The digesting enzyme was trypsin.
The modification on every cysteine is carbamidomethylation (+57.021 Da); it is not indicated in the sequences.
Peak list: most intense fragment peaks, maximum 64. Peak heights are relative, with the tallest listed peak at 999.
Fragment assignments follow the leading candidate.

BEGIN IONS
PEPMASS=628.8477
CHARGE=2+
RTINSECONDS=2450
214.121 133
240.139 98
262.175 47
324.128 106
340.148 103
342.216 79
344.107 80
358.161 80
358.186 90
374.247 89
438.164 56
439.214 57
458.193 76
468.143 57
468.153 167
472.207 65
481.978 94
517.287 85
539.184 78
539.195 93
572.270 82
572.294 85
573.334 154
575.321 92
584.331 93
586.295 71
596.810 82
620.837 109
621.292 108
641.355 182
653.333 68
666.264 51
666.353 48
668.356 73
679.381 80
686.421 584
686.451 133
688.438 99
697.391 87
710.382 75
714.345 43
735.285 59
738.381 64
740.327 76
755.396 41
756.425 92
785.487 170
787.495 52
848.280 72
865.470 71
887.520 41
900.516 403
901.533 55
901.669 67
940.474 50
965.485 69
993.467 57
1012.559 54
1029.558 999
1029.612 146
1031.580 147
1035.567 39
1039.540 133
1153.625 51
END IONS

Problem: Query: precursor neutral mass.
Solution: 1255.681 Da, where the mass equals 2 times (m/z − 1.00728).

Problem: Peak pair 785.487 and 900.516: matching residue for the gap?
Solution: The distance between the peaks is 115.029, which fits the residue mass of aspartate (D), 115.027.

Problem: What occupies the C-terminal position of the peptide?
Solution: Lysine (K).

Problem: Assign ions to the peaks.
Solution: b3-NH3 340.148, int IED 358.161, y4 374.247, b4 472.207, y6 573.334, b6-H2O 666.353, y7 686.421, b7 755.396, y8 785.487, y9 900.516, b9 940.474, y10 1029.558

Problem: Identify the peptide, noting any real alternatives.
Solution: NIEDVIAQGIGK (99%)